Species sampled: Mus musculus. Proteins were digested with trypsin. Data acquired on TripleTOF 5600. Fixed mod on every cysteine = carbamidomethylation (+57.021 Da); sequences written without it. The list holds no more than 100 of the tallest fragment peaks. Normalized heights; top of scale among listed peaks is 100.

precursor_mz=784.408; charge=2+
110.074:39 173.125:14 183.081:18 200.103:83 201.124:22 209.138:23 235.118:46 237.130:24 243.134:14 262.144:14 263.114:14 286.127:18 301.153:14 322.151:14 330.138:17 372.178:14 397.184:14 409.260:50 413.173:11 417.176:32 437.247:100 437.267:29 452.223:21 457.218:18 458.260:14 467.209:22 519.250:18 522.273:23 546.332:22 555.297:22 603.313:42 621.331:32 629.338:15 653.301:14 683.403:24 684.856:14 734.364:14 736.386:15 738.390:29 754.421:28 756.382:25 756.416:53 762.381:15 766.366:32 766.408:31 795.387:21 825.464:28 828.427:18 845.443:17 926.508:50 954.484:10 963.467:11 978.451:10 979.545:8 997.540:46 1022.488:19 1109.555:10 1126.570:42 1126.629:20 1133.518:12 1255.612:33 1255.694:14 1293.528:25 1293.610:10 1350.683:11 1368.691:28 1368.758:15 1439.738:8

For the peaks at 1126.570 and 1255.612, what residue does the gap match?
Measured gap 129.042 versus residue mass 129.043: a match to glutamate (E).

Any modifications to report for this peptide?
Modifications to report: none.

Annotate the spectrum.
546.332 -> y5, 754.421 -> y7 +AH, 825.464 -> y8 +A, 926.508 -> y9 +T, 997.540 -> y10 +A, 1126.570 -> y11 +E, 1255.612 -> y12 +E, 1368.691 -> y13 +L, 684.856 -> y13++, 200.103 -> b2 +AQ, 1022.488 -> b10, 458.260 -> y4-NH3, 979.545 -> y10-H2O, 1109.555 -> y11-NH3, 1350.683 -> y13-H2O, 653.301 -> b13-NH3++, 301.153 -> internal AQT, 372.178 -> internal LEE, 110.074 -> H immonium

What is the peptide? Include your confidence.
AQLEEATAAHAQTVK
Est. probability: 99%
Competing matches: none close